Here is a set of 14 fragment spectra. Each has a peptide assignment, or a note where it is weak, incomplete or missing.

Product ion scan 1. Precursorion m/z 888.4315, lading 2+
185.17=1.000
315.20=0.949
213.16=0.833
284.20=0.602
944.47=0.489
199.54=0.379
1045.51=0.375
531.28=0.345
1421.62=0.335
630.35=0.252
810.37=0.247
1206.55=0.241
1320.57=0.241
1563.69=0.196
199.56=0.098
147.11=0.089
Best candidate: VIAATDC[Carbamidomethyl]TGQEVTDPAK
Conf.: almost certain
Alternative assignments: none close
Fragment annotation:
| m/z | ion |
|---|---|
| 147.11 | y1 |
| 185.17 | a2 |
| 213.16 | b2 |
| 284.20 | b3 |
| 315.20 | y3 |
| 531.28 | y5 |
| 630.35 | y6 |
| 944.47 | y9 |
| 1045.51 | y10 |
| 1320.57 | y12 |
| 1421.62 | y13 |
| 1563.69 | y15 |

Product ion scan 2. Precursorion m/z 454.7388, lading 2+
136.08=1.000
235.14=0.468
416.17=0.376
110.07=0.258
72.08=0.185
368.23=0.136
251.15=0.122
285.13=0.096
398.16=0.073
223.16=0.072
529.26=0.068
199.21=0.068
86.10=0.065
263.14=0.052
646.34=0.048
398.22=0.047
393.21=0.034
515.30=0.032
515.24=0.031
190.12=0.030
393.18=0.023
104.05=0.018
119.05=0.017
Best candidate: YVMFHLV
Conf.: about even
Alternative assignments: none close
Fragment annotation:
| m/z | ion |
|---|---|
| 72.08 | imm V |
| 86.10 | imm L/I |
| 104.05 | imm M |
| 110.07 | imm H |
| 136.08 | imm Y |
| 223.16 | int(HL-CO) |
| 235.14 | a2 |
| 251.15 | int(HL) |
| 263.14 | b2 |
| 285.13 | int(FH) |
| 368.23 | y3 |
| 398.22 | int(FHL) |
| 416.17 | int(MFH) |
| 515.24 | int(VMFH) |
| 515.30 | y4 |
| 529.26 | int(MFHL) |
| 646.34 | y5 |

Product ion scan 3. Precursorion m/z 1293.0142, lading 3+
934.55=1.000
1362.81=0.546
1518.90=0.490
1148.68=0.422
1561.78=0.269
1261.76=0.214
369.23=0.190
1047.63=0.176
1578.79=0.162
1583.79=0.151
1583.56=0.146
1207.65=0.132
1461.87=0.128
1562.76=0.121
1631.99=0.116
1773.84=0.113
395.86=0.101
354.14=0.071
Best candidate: QQDPSTLPHYLGLQPDPN[Deamidated]GGQIGVTITIPLNLQPPR at M+1
Conf.: highly likely
Alternative assignments: none close
Fragment annotation:
| m/z | ion |
|---|---|
| 354.14 | b3-H2O |
| 369.23 | y3 |
| 934.55 | y8 |
| 1047.63 | y9 |
| 1148.68 | y10 |
| 1261.76 | y11 |
| 1362.81 | y12 |
| 1461.87 | y13 |
| 1518.90 | y14 |
| 1561.78 | b14-NH3 |
| 1578.79 | b14 |
| 1631.99 | y15 |
| 1773.84 | b16-NH3 |

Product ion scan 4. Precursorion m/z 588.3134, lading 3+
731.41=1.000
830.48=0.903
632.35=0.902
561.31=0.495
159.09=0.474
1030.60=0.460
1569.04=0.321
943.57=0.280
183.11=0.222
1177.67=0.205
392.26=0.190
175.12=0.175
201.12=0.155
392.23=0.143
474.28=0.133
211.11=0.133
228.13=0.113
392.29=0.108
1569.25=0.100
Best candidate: LNGDWFSIVVASNK[Carbamidomethyl]R
Conf.: more likely than not
Alternative assignments: none close
Fragment annotation:
| m/z | ion |
|---|---|
| 159.09 | imm W |
| 175.12 | y1 |
| 183.11 | int(SI-H2O) |
| 201.12 | int(SI) |
| 211.11 | b2-NH3 |
| 228.13 | b2 |
| 474.28 | y3 |
| 561.31 | y4 |
| 632.35 | y5 |
| 731.41 | y6 |
| 830.48 | y7 |
| 943.57 | y8 |
| 1030.60 | y9 |
| 1177.67 | y10 |

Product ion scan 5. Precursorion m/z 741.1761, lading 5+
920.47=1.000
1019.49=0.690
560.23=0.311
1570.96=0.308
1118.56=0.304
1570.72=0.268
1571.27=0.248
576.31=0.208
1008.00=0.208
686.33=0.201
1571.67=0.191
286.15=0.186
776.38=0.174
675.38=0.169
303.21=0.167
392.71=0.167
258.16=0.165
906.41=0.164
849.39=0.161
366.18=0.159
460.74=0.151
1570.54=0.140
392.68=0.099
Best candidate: INSAHYYAVVWVNGIHVVEHEGGHLPFEADITK
Conf.: about even
Alternative assignments: none close
Fragment annotation:
| m/z | ion |
|---|---|
| 258.16 | int(VW-CO) |
| 286.15 | int(VW) |
| 366.18 | int(VEH) |
| 460.74 | y8²⁺ |
| 560.23 | int(PFEAD) |
| 686.33 | b6 |
| 849.39 | b7 |
| 920.47 | y8 |
| 1008.00 | y18²⁺ |
| 1019.49 | b9 |
| 1118.56 | b10 |

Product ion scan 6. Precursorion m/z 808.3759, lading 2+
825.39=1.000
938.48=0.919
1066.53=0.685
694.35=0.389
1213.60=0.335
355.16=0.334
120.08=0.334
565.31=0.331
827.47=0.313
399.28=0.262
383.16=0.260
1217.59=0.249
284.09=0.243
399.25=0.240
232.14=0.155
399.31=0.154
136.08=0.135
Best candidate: no confident match

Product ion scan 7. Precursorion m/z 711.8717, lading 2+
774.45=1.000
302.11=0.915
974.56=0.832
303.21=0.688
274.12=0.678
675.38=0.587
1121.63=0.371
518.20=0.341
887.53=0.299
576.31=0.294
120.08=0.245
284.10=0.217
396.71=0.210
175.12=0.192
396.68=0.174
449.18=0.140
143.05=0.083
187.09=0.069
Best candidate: DWFSIVVASDKR
Conf.: almost certain
Alternative assignments: none close
Fragment annotation:
| m/z | ion |
|---|---|
| 120.08 | imm F |
| 175.12 | y1 |
| 274.12 | a2 |
| 284.10 | b2-H2O |
| 302.11 | b2 |
| 303.21 | y2 |
| 449.18 | b3 |
| 518.20 | b4-H2O |
| 576.31 | y5 |
| 675.38 | y6 |
| 774.45 | y7 |
| 887.53 | y8 |
| 974.56 | y9 |
| 1121.63 | y10 |

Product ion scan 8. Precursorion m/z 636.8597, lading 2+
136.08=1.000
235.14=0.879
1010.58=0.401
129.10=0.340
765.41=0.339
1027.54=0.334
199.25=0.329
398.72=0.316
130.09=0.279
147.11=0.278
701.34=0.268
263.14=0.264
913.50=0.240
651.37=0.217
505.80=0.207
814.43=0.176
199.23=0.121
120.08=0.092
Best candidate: YVMIH[Carbamidomethyl]LVNVK
Conf.: about even
Alternative assignments: YVM[Carbamidomethyl]IHLVNVK [less likely]
The doubt is over which residue is modified.
Fragment annotation (top candidate):
| m/z | ion |
|---|---|
| 129.10 | y1-H2O |
| 130.09 | y1-NH3 |
| 136.08 | imm Y |
| 147.11 | y1 |
| 235.14 | a2 |
| 263.14 | b2 |
| 505.80 | y8²⁺ |
| 701.34 | b5 |
| 814.43 | b6 |
| 913.50 | b7 |
| 1010.58 | y8 |
| 1027.54 | b8 |

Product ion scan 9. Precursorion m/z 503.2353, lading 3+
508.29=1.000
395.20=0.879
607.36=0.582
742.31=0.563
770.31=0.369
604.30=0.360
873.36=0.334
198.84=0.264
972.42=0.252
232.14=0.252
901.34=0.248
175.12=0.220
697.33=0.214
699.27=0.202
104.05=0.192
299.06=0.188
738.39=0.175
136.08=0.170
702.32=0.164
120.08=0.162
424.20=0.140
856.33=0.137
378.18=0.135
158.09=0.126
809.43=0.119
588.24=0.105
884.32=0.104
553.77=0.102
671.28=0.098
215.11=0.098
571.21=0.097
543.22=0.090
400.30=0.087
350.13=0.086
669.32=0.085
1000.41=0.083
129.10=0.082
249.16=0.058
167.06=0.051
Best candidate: no peptide assigned

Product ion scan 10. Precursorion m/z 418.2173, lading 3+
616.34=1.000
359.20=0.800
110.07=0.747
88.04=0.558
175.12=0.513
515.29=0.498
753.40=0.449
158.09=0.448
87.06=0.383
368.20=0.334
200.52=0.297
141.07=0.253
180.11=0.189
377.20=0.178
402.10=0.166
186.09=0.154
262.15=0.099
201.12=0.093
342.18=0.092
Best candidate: NANSLHTGVPSR
Conf.: almost certain
Alternative assignments: none close
Fragment annotation:
| m/z | ion |
|---|---|
| 87.06 | a1 |
| 110.07 | imm H |
| 158.09 | a2 |
| 175.12 | y1 |
| 180.11 | y3²⁺ |
| 186.09 | b2 |
| 201.12 | int(SL) |
| 262.15 | y2 |
| 342.18 | y3-NH3 |
| 359.20 | y3 |
| 368.20 | y7-H2O²⁺ |
| 377.20 | y7²⁺ |
| 515.29 | y5 |
| 616.34 | y6 |
| 753.40 | y7 |

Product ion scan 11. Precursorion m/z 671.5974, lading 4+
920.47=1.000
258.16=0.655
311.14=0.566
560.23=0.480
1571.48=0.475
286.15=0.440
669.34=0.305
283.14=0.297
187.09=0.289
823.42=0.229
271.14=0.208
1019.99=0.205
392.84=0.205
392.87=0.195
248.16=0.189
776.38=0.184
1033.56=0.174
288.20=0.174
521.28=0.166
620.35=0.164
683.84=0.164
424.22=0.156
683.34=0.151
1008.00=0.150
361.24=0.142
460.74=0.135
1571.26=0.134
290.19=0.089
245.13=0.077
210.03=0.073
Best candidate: VWVNGIHVVEHEGGHLPFEADITK
Conf.: highly likely
Alternative assignments: none close
Fragment annotation:
| m/z | ion |
|---|---|
| 245.13 | int(PF) |
| 248.16 | y2 |
| 258.16 | a2 |
| 271.14 | int(VNG) |
| 286.15 | b2 |
| 361.24 | y3 |
| 424.22 | b11³⁺ |
| 460.74 | y8²⁺ |
| 560.23 | int(PFEAD) |
| 823.42 | y7 |
| 920.47 | y8 |
| 1008.00 | y18²⁺ |
| 1033.56 | y9 |

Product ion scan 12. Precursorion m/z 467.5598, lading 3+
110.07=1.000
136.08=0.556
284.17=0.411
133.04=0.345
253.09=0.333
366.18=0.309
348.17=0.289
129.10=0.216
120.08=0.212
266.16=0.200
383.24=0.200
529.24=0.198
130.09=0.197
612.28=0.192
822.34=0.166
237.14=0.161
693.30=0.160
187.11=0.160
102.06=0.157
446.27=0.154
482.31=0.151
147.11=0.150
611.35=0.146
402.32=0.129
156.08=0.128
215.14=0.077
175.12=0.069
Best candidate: HN[Deamidated]LYTC[Carbamidomethyl]EVVHK
Conf.: almost certain
Alternative assignments: none close
Fragment annotation:
| m/z | ion |
|---|---|
| 102.06 | imm E |
| 110.07 | imm H |
| 129.10 | y1-H2O |
| 130.09 | y1-NH3 |
| 133.04 | imm C(cam) |
| 136.08 | imm Y |
| 147.11 | y1 |
| 237.14 | int(VH) |
| 253.09 | b2 |
| 266.16 | y2-H2O |
| 284.17 | y2 |
| 348.17 | b3-H2O |
| 366.18 | b3 |
| 383.24 | y3 |
| 482.31 | y4 |
| 529.24 | b4 |
| 611.35 | y5 |
| 612.28 | b5-H2O |

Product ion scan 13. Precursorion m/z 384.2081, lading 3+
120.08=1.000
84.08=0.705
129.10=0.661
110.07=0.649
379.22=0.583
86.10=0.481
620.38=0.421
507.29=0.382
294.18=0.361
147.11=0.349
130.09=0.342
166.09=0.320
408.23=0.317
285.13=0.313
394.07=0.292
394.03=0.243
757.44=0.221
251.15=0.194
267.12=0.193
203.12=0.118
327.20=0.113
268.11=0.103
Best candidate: VM[Oxidation]FHLVNFK
Conf.: almost certain
Alternative assignments: none close
Fragment annotation:
| m/z | ion |
|---|---|
| 84.08 | imm K-NH3 |
| 86.10 | imm L/I |
| 110.07 | imm H |
| 120.08 | imm F |
| 129.10 | y1-H2O |
| 130.09 | y1-NH3 |
| 147.11 | y1 |
| 251.15 | int(HL) |
| 285.13 | int(FH) |
| 294.18 | y2 |
| 327.20 | int(LVN) |
| 379.22 | y6²⁺ |
| 408.23 | y3 |
| 507.29 | y4 |
| 620.38 | y5 |
| 757.44 | y6 |

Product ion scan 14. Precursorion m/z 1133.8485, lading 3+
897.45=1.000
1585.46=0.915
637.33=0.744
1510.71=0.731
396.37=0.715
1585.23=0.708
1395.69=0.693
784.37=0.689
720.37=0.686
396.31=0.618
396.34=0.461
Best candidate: TDYDNYVMFHLVNVNN[Deamidated]GETFQLM[Oxidation]ELYGR
Conf.: less likely
Alternative assignments: TDYDN[Deamidated]YVMFHLVNVNNGETFQLM[Oxidation]ELYGR [less likely]; TDYDNYVMFHLVN[Deamidated]VNNGETFQLM[Oxidation]ELYGR [less likely]; TDYDNYVMFHLVNVN[Deamidated]NGETFQLM[Oxidation]ELYGR [less likely]
Fragment annotation (top candidate):
| m/z | ion |
|---|---|
| 637.33 | y5 |
| 720.37 | y6-CH4SO |
| 784.37 | y6 |
| 897.45 | y7 |
| 1395.69 | y12-CH4SO |
| 1510.71 | y25²⁺ |

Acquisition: Sample origin: Rattus norvegicus. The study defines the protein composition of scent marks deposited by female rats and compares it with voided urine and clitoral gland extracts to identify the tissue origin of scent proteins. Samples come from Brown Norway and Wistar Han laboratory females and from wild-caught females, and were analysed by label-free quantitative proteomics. enzyme=trypsin.